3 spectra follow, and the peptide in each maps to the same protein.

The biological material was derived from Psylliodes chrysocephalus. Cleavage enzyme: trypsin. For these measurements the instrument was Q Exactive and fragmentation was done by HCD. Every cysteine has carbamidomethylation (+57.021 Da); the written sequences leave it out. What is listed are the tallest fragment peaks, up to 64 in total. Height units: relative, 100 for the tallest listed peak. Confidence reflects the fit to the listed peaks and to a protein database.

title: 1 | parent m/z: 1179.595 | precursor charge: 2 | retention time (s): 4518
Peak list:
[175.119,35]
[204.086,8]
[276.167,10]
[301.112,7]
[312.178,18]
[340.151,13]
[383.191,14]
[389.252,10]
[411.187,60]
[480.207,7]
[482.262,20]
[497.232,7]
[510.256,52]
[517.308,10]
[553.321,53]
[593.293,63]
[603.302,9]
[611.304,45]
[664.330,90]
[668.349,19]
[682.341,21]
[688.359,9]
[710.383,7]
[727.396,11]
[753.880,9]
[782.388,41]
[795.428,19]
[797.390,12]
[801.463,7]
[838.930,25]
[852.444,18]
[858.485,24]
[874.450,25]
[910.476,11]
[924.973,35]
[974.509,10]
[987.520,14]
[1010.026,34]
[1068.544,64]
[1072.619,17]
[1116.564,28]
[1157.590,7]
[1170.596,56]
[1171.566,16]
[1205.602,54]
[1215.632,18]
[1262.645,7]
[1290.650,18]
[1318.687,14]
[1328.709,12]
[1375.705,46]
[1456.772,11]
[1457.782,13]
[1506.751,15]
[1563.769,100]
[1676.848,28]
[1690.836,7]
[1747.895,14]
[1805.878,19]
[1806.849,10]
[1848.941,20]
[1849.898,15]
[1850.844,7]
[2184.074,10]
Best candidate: [Gln->pyro-Glu]-QLDAVTAIGMGLHGTLEDQLHR
Confidence: confident
Identified fragments:
- y1, 175.12
- y2, 312.18
- b3, 340.15
- a4, 383.19
- b4, 411.19
- a5, 482.26
- b5, 510.26
- y4, 553.32
- b6-H2O, 593.29
- b6, 611.30
- b7-H2O, 664.33
- y5, 668.35
- b7, 682.34
- y12++, 688.36
- y13++, 753.88
- y14++, 782.39
- b8, 795.43
- y6, 797.39
- y15++, 838.93
- b9, 852.44
- y16++, 874.45
- y7, 910.48
- y17++, 924.97
- y18++, 974.51
- y19++, 1010.03
- y9, 1068.54
- parent-H2O++, 1170.60
- y10, 1205.60
- b13, 1290.65
- y11, 1318.69
- y12, 1375.71
- y13, 1506.75
- y14, 1563.77
- y15, 1676.85
- b17, 1690.84
- y16, 1747.90
- b18, 1805.88
- y17, 1848.94
- b21, 2184.07

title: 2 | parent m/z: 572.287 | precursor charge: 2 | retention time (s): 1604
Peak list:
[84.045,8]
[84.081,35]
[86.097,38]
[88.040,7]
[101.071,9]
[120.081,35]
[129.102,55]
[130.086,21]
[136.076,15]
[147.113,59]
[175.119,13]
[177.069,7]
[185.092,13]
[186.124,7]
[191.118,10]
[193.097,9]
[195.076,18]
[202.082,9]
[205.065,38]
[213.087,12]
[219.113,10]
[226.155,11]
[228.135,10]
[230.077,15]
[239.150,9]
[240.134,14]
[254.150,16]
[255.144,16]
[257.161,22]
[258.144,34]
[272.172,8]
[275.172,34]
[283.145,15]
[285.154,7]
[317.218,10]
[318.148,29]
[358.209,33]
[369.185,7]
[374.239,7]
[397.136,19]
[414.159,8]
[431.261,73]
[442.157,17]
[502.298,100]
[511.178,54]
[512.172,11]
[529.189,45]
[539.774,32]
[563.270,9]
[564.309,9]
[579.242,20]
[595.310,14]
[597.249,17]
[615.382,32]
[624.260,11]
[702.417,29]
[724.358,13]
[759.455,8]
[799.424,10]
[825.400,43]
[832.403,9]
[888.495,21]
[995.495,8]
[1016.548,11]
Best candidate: [Gln->pyro-Glu]-QTDNSLAGVQK
Confidence: confident
Identified fragments:
- a1, 84.05
- immonium K-NH3, 84.08
- immonium L/I, 86.10
- immonium D, 88.04
- immonium Q, 101.07
- y1-H2O, 129.10
- y1-NH3, 130.09
- y1, 147.11
- a2, 185.09
- b2-H2O, 195.08
- int(NS), 202.08
- b2, 213.09
- int(VQ), 228.14
- int(DN), 230.08
- y2-H2O, 257.16
- y2-NH3, 258.14
- y2, 275.17
- int(GVQ), 285.15
- y3, 374.24
- a4, 414.16
- y4, 431.26
- b4, 442.16
- y5, 502.30
- b5-H2O, 511.18
- b5, 529.19
- y6, 615.38
- b6-H2O, 624.26
- y7, 702.42
- y8-NH3, 799.42
Probably co-isolated: M[Oxidation]GLTEYDAVK/2 at m/z 571.77, with b2 205.07, y3 317.22, b3 318.15, y5 595.31, y7 825.40

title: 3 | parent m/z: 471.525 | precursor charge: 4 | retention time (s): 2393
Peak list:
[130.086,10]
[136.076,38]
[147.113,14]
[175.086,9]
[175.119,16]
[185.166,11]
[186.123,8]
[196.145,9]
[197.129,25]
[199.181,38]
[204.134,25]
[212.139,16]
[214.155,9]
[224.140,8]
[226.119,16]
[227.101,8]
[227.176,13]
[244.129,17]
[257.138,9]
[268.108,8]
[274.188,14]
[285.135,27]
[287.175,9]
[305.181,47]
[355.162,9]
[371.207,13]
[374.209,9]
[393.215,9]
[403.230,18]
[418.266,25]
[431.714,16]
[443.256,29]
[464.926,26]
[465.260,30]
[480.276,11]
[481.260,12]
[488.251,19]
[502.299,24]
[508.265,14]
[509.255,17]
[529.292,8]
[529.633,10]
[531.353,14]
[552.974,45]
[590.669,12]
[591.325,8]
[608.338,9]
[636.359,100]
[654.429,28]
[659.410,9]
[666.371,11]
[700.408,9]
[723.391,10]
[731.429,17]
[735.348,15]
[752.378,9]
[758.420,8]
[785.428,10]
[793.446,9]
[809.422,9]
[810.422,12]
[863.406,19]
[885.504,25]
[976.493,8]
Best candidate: ILAADKPYILPDELRR
Confidence: confident
Identified fragments:
- immonium Y, 136.08
- y1, 175.12
- a2, 199.18
- b2, 227.18
- y4++, 287.18
- int(PYI), 374.21
- y6++, 393.22
- y15++++, 443.26
- int(KPYI), 502.30
- y13+++, 529.29
- y14+++, 552.97
- y15+++, 590.67
- y10++, 636.36
- y11++, 700.41
- y6, 785.43
- y13++, 793.45
- y15++, 885.50
Probably co-isolated: QLFHPEQLITGK/3 at m/z 470.93, with y1 147.11, y2 204.13, y3 305.18, y4 418.27, y5 531.35, y6 659.41, b6 752.38

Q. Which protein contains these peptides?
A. Alpha-actinin, sarcomeric (PSYICH_LOCUS5733, A0A9P0CRR4).

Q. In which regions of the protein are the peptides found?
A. QTDNSLAGVQK (294-304), QLDAVTAIGMGLHGTLEDQLHR (696-717), ILAADKPYILPDELRR (882-897).

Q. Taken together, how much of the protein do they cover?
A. Covered: 49 of 939 residues = 5%.